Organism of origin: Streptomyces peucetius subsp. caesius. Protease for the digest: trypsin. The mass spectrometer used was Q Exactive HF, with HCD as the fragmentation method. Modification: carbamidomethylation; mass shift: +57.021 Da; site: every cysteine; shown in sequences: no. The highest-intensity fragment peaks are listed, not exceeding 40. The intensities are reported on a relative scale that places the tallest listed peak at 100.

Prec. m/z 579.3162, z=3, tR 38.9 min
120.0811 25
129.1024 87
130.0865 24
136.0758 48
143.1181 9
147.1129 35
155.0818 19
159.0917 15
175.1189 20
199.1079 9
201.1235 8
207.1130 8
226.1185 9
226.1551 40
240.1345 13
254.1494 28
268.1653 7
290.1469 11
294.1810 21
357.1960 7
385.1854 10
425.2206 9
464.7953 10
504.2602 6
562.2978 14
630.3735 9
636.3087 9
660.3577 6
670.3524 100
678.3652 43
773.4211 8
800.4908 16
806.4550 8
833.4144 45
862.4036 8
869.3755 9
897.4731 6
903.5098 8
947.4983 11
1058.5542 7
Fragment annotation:
* 120.08 = imm. F
* 129.10 = y(1)-H2O
* 130.09 = y(1)-NH3
* 136.08 = imm. Y
* 147.11 = y(1)
* 155.08 = int PG
* 226.16 = int PK
* 254.15 = int PGV
* 294.18 = y(2)
* 425.22 = y(3)
* 670.35 = b(6)
* 678.37 = y(6)
* 806.46 = y(7)
* 833.41 = b(7)
* 903.51 = y(8)
* 1058.55 = b(9)
Top candidate: IRDVADYPKPGVMFK
How sure: 90%
Other candidates: none
Monoisotopic mass: 1734.9127 Da
Matched intensity: 70%
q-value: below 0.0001
Order taken from the database: I1-D6, P10-V12